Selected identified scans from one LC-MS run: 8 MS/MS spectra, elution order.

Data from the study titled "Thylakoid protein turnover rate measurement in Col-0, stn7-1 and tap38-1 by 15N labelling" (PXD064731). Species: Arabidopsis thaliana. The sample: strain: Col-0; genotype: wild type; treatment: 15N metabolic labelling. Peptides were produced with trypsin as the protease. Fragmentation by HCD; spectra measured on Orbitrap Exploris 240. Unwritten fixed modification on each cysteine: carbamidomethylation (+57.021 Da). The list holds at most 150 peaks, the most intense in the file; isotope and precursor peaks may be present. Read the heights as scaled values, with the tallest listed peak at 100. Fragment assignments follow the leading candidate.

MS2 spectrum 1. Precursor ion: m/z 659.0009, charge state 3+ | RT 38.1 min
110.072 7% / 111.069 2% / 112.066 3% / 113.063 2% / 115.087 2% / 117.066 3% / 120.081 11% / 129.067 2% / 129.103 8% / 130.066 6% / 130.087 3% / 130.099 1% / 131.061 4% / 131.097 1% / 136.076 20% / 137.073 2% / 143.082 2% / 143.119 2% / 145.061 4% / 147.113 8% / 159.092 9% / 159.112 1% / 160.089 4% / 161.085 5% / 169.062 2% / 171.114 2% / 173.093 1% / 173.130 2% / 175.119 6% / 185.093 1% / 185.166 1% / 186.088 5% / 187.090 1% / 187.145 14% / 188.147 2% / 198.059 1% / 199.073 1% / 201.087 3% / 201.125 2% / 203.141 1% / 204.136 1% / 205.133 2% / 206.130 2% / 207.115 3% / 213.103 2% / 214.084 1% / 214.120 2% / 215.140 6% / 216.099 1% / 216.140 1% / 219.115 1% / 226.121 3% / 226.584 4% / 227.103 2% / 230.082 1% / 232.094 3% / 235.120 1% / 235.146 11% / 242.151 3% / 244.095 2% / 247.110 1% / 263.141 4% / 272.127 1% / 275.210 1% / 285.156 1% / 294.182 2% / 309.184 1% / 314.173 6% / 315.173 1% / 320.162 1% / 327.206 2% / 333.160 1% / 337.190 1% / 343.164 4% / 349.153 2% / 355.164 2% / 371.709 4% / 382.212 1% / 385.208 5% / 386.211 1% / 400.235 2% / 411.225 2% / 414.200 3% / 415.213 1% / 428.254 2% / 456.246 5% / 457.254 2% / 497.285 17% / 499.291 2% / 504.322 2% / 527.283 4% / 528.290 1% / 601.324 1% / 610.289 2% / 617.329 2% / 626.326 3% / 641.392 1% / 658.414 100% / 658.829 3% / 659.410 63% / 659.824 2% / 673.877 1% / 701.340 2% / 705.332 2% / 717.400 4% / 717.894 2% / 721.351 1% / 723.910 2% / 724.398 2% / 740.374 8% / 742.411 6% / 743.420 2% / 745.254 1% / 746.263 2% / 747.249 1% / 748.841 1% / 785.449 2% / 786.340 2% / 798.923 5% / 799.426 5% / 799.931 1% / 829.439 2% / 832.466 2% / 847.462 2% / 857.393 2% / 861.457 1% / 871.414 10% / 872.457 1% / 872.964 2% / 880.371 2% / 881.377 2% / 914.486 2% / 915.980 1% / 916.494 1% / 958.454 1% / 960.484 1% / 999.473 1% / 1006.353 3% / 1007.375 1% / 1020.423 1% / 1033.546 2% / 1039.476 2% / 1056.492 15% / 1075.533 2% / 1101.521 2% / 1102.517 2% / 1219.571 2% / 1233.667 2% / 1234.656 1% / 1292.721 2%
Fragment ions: 117.07 [a2]; 120.08 [F immonium]; 129.10 [y1-H2O]; 130.09 [y1-NH3]; 136.08 [Y immonium]; 145.06 [b2]; 147.11 [y1]; 159.09 [W immonium]; 214.08 [b3-H2O]; 232.09 [b3]; 275.21 [y2]; 617.33 [y10(2+)]; 673.88 [y11(2+)]; 717.40 [y12(2+)]; 798.92 [y13(2+)]; 799.43 [y13(2+) iso1]; 799.93 [y13(2+) iso2]; 829.44 [y7-H2O]; 847.46 [y7]; 872.46 [y14(2+)]; 872.96 [y14(2+) iso1]; 1033.55 [y8]; 1233.67 [y10]
ID: SGSFYSLSLWGKEEEKK
Match probability: 0.99
Explained intensity: 17%
Precursor neutral mass: 1973.981 Da

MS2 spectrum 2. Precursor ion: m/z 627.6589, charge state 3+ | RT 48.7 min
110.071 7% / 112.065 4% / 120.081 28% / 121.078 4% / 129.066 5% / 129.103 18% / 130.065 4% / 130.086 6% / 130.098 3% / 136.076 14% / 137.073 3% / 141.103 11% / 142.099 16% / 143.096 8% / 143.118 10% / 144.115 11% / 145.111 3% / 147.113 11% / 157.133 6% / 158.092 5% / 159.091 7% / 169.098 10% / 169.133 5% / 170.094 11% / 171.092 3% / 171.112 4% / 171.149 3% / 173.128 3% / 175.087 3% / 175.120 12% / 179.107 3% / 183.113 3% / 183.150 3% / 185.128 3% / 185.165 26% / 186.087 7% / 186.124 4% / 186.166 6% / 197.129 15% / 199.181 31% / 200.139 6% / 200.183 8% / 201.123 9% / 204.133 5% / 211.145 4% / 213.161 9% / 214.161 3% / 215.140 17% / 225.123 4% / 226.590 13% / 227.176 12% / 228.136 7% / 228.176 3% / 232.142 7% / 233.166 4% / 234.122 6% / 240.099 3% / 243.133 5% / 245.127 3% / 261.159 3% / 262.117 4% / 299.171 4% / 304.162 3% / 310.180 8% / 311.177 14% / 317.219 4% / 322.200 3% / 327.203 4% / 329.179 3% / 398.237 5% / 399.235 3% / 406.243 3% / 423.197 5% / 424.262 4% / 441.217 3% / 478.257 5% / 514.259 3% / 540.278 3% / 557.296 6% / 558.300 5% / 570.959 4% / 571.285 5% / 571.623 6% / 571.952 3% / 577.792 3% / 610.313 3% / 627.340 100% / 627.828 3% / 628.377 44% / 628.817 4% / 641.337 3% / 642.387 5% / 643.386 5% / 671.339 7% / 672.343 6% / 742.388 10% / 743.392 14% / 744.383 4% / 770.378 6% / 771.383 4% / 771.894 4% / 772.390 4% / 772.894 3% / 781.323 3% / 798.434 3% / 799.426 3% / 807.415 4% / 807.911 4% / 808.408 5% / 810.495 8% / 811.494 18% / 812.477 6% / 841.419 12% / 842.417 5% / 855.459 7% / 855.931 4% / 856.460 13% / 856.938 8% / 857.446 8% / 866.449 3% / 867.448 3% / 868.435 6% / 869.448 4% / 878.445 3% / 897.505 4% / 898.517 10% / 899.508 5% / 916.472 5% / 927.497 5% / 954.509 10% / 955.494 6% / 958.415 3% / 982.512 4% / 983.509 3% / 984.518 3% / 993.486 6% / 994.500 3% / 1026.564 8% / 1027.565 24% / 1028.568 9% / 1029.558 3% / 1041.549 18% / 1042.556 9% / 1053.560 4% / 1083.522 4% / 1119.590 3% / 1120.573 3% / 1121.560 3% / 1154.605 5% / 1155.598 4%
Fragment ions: 110.07 [H immonium]; 158.09 [y1-NH3]; 175.12 [y1]; 215.14 [a2]; 225.12 [b2-H2O]; 243.13 [b2]; 304.16 [y2]; 441.22 [y3]; 540.28 [y4]; 641.34 [y5]; 770.38 [y6]; 771.38 [y6 iso1]; 772.39 [y6 iso2]; 841.42 [y7]; 842.42 [y7 iso1]; 867.45 [y15-H2O(2+)]; 954.51 [y8]; 1053.56 [y9]; 1154.61 [y10]; 1155.60 [y10 iso1]
ID: ELEQNLTVIAETVHER
Match probability: 0.90
Explained intensity: 11%
Precursor neutral mass: 1879.955 Da

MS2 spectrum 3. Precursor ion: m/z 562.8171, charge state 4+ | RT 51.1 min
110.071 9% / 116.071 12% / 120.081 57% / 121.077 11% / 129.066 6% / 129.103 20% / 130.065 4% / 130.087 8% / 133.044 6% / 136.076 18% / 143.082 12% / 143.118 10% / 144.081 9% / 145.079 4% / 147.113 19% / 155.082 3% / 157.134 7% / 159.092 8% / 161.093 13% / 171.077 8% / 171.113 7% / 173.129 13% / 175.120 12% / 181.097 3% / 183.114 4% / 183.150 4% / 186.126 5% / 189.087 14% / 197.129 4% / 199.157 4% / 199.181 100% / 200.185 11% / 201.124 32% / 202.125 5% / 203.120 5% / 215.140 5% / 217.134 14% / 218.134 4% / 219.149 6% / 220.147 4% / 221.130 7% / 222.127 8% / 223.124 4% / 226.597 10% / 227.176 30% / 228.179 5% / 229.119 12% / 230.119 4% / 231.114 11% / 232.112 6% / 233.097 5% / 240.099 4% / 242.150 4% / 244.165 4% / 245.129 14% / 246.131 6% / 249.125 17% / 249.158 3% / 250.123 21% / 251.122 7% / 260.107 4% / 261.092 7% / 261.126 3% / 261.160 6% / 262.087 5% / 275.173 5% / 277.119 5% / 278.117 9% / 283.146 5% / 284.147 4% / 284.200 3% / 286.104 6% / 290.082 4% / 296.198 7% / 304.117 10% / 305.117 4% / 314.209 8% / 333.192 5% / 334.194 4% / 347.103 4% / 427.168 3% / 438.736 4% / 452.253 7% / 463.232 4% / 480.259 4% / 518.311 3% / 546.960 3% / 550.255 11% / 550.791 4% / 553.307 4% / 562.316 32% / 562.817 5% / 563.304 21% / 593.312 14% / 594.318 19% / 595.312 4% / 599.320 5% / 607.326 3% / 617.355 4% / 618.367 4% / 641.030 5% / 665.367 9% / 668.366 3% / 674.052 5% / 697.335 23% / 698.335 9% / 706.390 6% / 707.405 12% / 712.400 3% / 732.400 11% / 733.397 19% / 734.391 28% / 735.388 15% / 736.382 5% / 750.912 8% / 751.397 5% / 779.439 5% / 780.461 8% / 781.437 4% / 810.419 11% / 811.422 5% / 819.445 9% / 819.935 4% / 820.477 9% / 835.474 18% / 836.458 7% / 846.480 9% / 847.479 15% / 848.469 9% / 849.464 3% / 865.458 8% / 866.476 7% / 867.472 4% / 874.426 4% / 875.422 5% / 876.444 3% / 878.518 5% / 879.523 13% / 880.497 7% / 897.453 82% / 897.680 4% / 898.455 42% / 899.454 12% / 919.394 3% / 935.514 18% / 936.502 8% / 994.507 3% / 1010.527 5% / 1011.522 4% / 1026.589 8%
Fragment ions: 110.07 [H immonium]; 175.12 [y1]; 201.12 [a2]; 202.13 [a2 iso1]; 229.12 [b2]; 230.12 [b2 iso1]; 550.79 [y10(2+)]; 562.82 [prec(4+)]; 617.36 [y17(3+)]; 641.03 [y18(3+)]; 674.05 [y19(3+)]; 707.41 [y13(2+)]; 750.91 [y14(2+)]; 819.45 [y15(2+)]; 835.47 [b8]
ID: DLVAIVHSSLLGTSRPTPTQR
Match probability: 0.90
Explained intensity: 10%
Precursor neutral mass: 2247.239 Da

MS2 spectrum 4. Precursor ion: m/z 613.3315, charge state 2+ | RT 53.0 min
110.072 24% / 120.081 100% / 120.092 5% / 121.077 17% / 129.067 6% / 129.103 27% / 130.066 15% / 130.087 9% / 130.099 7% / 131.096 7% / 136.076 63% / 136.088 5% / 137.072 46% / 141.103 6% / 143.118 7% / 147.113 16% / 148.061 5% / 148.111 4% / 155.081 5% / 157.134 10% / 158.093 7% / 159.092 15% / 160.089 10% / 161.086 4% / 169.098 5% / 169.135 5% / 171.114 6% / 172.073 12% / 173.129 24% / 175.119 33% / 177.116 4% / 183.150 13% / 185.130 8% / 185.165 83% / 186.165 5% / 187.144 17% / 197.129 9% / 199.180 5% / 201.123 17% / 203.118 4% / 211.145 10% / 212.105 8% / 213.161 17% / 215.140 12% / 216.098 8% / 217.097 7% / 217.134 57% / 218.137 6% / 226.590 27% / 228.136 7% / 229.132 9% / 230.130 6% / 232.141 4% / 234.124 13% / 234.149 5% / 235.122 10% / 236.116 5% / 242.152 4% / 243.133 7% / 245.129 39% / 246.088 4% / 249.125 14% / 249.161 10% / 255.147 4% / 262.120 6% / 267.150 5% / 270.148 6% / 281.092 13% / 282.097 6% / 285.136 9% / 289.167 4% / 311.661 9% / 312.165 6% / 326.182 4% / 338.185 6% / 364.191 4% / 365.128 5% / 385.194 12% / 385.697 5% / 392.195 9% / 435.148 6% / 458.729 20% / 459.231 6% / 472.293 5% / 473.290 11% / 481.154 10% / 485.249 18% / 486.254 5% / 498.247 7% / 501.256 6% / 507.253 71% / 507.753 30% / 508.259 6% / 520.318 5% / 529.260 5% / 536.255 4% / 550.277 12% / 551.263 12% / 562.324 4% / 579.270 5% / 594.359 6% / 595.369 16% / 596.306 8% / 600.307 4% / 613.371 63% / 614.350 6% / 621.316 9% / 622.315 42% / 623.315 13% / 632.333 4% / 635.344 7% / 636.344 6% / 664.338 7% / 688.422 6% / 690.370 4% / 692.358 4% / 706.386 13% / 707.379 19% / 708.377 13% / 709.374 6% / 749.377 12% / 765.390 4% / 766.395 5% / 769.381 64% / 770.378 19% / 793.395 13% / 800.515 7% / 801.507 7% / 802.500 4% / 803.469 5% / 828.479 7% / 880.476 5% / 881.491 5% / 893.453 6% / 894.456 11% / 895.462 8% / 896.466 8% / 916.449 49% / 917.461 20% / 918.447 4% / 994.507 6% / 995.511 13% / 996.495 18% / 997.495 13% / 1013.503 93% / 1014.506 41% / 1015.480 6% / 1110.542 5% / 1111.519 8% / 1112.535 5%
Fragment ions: 110.07 [H immonium]; 120.08 [F immonium]; 136.08 [Y immonium]; 158.09 [y1-NH3]; 175.12 [y1]; 183.15 [int LP-CO]; 185.17 [a2]; 211.15 [int LP]; 213.16 [b2]; 217.13 [int PF-CO]; 218.14 [int PF-CO iso1]; 245.13 [int PF]; 285.14 [int FH]; 311.66 [y4(2+)]; 312.17 [y4(2+) iso1]; 338.19 [y2]; 385.19 [y5(2+)]; 385.70 [y5(2+) iso1]; 458.73 [y6(2+)]; 459.23 [y6(2+) iso1]; 485.25 [y3]; 486.25 [y3 iso1]; 507.25 [y7(2+)]; 507.75 [y7(2+) iso1]; 508.26 [y7(2+) iso2]; 529.26 [int PFFH]; 579.27 [int FFHF]; 622.32 [y4]; 623.32 [y4 iso1]; 769.38 [y5]; 770.38 [y5 iso1]; 916.45 [y6]; 1013.50 [y7]; 1014.51 [y7 iso1]
ID: VLPFFHFYR
Match probability: 0.99
Explained intensity: 48%
Precursor neutral mass: 1224.648 Da

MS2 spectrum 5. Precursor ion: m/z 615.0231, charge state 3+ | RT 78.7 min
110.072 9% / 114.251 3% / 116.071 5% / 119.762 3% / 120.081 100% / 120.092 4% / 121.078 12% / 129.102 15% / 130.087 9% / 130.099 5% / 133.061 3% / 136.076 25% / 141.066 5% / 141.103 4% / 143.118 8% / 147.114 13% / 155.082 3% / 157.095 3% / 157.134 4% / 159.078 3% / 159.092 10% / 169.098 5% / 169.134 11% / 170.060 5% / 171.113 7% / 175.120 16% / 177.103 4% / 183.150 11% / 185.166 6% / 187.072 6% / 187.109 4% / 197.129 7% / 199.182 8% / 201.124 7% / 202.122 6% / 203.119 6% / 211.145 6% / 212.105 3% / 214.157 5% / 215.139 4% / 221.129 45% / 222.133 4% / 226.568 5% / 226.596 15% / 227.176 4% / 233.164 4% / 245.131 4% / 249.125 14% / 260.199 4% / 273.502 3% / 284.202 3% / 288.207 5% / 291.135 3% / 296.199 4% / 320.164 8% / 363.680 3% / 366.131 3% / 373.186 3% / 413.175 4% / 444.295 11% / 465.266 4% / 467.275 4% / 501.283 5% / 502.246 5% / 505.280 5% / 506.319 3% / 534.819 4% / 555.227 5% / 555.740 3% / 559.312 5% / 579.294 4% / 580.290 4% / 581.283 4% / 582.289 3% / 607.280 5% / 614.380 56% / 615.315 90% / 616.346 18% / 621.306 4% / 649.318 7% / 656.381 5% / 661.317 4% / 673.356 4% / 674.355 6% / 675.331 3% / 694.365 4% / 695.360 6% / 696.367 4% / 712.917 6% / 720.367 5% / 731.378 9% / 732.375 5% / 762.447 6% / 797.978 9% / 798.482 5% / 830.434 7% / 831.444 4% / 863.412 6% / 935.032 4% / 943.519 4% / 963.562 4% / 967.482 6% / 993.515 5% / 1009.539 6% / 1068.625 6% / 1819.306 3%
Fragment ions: 110.07 [H immonium]; 120.08 [F immonium]; 129.10 [y1-H2O]; 130.09 [y1-NH3]; 147.11 [y1]; 221.13 [a2]; 222.13 [a2 iso1]; 249.13 [b2]; 260.20 [y2]; 320.16 [b3]; 534.82 [y9(2+)]; 656.38 [y12(2+)]; 712.92 [y13(2+)]; 797.98 [y15(2+)]; 798.48 [y15(2+) iso1]; 1068.63 [y9]
ID: TFAVLSGVHSLVVCLLK
Match probability: 0.90
Explained intensity: 29%
Precursor neutral mass: 1842.047 Da

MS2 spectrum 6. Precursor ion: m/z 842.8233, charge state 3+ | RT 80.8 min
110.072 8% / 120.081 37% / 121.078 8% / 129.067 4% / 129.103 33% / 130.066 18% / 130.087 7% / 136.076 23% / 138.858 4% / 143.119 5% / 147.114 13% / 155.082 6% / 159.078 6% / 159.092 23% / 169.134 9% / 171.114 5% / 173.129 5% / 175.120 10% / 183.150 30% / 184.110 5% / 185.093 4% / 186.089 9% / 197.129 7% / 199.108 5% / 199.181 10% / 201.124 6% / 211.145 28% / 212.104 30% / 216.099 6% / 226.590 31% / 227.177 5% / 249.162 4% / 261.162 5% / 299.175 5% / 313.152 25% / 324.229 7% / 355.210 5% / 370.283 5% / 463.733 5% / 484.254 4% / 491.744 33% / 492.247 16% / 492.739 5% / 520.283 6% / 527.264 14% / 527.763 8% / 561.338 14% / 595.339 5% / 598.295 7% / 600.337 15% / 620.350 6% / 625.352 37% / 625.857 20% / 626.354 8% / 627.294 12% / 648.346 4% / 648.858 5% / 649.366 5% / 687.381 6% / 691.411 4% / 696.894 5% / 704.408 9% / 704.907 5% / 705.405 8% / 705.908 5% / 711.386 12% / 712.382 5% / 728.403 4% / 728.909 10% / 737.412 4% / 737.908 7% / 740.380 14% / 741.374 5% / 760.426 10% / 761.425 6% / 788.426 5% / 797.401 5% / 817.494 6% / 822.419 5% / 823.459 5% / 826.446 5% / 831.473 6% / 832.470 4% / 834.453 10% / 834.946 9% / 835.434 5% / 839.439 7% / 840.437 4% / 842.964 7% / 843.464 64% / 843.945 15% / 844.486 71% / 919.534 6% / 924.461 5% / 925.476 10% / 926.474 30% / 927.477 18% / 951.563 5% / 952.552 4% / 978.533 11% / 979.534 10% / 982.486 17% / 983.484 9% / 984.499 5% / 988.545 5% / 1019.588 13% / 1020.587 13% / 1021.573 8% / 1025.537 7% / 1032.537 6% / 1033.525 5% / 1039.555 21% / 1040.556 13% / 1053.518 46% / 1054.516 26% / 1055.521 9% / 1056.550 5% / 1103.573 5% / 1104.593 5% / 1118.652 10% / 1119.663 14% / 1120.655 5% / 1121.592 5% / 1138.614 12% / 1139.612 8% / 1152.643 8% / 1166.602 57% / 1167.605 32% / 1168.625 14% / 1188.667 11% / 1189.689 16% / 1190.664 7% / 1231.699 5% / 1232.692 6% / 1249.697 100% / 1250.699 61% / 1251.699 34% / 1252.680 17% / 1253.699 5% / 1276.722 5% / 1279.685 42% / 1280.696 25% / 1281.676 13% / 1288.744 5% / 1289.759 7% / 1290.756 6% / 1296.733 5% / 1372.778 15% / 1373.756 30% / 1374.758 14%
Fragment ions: 129.10 [y1-H2O]; 130.09 [y1-NH3]; 147.11 [y1]; 159.09 [W immonium]; 370.28 [b3]; 520.28 [y4]; 687.38 [y6-NH3]; 704.41 [y6]; 817.49 [y7]; 951.56 [b9]; 1019.59 [y9]; 1020.59 [y9 iso1]; 1021.57 [y19-H2O(2+)]; 1118.65 [y10]; 1119.66 [y10 iso1]; 1190.66 [b22(2+)]; 1288.74 [y12]; 1372.78 [y13-NH3]
ID: KLKPVEGAQWTGIVTTIAIEMLK
Match probability: 0.90
Explained intensity: 10%
Precursor neutral mass: 2525.448 Da

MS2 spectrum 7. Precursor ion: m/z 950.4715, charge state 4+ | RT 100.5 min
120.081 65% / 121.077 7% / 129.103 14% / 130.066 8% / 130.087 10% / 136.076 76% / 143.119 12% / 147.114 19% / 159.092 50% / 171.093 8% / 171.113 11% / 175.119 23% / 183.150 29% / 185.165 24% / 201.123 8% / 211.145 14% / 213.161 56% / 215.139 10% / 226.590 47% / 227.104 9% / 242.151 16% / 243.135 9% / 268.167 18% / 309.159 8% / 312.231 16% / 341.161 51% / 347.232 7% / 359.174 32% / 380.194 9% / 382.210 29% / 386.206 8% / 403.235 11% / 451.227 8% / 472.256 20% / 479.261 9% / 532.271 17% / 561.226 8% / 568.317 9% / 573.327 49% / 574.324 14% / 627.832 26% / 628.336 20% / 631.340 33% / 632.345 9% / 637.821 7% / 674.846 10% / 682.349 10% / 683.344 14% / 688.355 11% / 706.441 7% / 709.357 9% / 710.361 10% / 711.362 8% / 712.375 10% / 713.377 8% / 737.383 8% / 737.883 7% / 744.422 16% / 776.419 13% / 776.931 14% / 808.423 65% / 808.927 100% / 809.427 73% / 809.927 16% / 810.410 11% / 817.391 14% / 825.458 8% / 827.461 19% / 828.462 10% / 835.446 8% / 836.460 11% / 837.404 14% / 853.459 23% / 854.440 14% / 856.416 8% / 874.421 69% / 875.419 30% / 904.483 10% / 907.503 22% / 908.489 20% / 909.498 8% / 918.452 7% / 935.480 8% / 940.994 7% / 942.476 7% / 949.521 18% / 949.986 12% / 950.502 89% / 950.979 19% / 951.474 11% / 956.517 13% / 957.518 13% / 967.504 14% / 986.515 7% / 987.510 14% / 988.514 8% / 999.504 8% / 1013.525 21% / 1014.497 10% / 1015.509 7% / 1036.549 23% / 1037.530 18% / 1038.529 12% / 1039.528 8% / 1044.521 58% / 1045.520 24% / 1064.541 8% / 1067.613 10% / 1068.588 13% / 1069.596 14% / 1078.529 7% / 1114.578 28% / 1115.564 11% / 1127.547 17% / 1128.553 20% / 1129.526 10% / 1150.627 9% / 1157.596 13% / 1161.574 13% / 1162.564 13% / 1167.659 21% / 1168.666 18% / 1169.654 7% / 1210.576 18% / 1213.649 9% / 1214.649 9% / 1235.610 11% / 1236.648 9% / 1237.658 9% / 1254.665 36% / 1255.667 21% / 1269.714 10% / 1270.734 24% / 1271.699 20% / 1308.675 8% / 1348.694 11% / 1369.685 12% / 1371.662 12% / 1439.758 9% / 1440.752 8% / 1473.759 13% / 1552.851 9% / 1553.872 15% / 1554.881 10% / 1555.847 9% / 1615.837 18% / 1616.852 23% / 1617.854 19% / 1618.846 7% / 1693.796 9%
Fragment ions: 120.08 [F immonium]; 129.10 [y1-H2O]; 130.09 [y1-NH3]; 136.08 [Y immonium]; 147.11 [y1]; 159.09 [W immonium]; 242.15 [int LAG]; 268.17 [int LPG]; 309.16 [int NPP]; 341.16 [b3-H2O]; 347.23 [y3]; 359.17 [b3]; 382.21 [int PGLN]; 472.26 [b4]; 479.26 [int PGLNP]; 568.32 [int PPPYL]; 573.33 [y5]; 627.83 [y12(2+)]; 628.34 [y12(2+) iso1]; 683.34 [int PPPYLD]; 688.36 [y6]; 817.39 [y7]; 835.45 [b8-H2O]; 853.46 [b8]; 856.42 [y8-H2O]; 874.42 [y8]; 875.42 [y8 iso1]; 987.51 [y9]; 988.51 [y9 iso1]; 1044.52 [y10]; 1045.52 [y10 iso1]; 1157.60 [y11]; 1236.65 [y12-H2O]; 1237.66 [y12-H2O iso1]; 1254.67 [y12]; 1255.67 [y12 iso1]; 1369.69 [y13]
ID: ATWLPGLNPPPYLDGNLAGDYGFDPLGLGEDPESLK
Match probability: 0.90
Explained intensity: 34%
Precursor neutral mass: 3797.857 Da
Further peaks fit a co-eluting peptide: VIVPPSLGFGVDGAELESGLQIPPNASLEYIVEIDR, 4+, precursor 949.26. Ions: 175.12 [y1]; 213.16 [b2]; 312.23 [b3]; 532.27 [y4]; 631.34 [y5]; 1615.84 [y14]

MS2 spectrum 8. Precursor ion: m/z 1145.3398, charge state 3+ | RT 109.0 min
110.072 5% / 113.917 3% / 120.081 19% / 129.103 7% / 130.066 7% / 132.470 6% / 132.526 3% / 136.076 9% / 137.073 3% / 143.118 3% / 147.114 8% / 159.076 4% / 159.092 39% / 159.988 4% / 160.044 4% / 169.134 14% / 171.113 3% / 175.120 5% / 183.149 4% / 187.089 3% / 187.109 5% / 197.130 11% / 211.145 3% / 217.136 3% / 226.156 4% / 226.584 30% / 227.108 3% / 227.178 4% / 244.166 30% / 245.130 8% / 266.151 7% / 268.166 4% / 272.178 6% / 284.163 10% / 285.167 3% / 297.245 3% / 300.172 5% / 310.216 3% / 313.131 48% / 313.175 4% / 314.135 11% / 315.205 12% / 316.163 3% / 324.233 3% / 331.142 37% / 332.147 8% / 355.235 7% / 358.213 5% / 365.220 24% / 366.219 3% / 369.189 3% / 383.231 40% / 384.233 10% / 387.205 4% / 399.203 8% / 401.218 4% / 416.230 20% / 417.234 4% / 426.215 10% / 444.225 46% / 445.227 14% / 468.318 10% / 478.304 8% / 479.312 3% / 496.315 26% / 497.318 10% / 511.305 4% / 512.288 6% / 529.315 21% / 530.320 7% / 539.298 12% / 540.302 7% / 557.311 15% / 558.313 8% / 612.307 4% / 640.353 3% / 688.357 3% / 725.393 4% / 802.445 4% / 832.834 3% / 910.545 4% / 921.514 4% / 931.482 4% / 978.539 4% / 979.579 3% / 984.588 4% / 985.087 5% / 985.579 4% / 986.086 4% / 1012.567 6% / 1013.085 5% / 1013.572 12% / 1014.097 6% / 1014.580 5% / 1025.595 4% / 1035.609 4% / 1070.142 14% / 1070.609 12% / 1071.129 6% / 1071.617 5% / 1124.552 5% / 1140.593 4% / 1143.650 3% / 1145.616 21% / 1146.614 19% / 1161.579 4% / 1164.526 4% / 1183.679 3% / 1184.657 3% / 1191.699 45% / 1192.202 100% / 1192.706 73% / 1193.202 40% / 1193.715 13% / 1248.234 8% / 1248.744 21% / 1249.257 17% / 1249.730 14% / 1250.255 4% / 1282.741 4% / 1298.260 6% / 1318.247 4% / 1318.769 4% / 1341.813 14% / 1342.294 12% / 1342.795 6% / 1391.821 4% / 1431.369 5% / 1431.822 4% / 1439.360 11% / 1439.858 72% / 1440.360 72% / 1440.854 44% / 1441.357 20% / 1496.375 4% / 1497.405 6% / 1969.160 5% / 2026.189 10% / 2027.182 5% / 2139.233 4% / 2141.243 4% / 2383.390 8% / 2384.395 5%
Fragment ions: 120.08 [F immonium]; 129.10 [y1-H2O]; 136.08 [Y immonium]; 147.11 [y1]; 159.09 [W immonium]; 226.16 [y2-H2O]; 244.17 [y2]; 266.15 [int PVS-H2O]; 268.17 [int LGP]; 284.16 [int PVS]; 285.17 [int PVS iso1]; 310.22 [int LPV]; 313.13 [b3-H2O]; 314.14 [b3-H2O iso1]; 315.21 [y3]; 331.14 [b3]; 332.15 [b3 iso1]; 358.21 [int IPF]; 383.23 [int PVSV]; 384.23 [int PVSV iso1]; 387.21 [int SWL]; 416.23 [a4]; 417.23 [a4 iso1]; 426.22 [b4-H2O]; 444.23 [b4]; 445.23 [b4 iso1]; 496.32 [int PVSVI]; 497.32 [int PVSVI iso1]; 512.29 [int PFLGP]; 529.32 [a5]; 530.32 [a5 iso1]; 539.30 [b5-H2O]; 540.30 [b5-H2O iso1]; 557.31 [b5]; 558.31 [b5 iso1]; 921.51 [b9-H2O]; 984.59 [y18(2+)]; 985.09 [y18(2+) iso1]; 1012.57 [y10]; 1013.09 [y19(2+)]; 1191.70 [y22(2+)]; 1192.20 [y22(2+) iso1]; 1192.71 [y22(2+) iso2]; 1193.20 [y22(2+) iso3]; 1248.23 [y23(2+)]; 1248.74 [y23(2+) iso1]; 1391.82 [b13-H2O]; 1439.36 [y27(2+)]
ID: GSWLLPVSVIPFLGPSLYLLLRPAVSETIAPK
Match probability: 0.90
Explained intensity: 52%
Precursor neutral mass: 3432.998 Da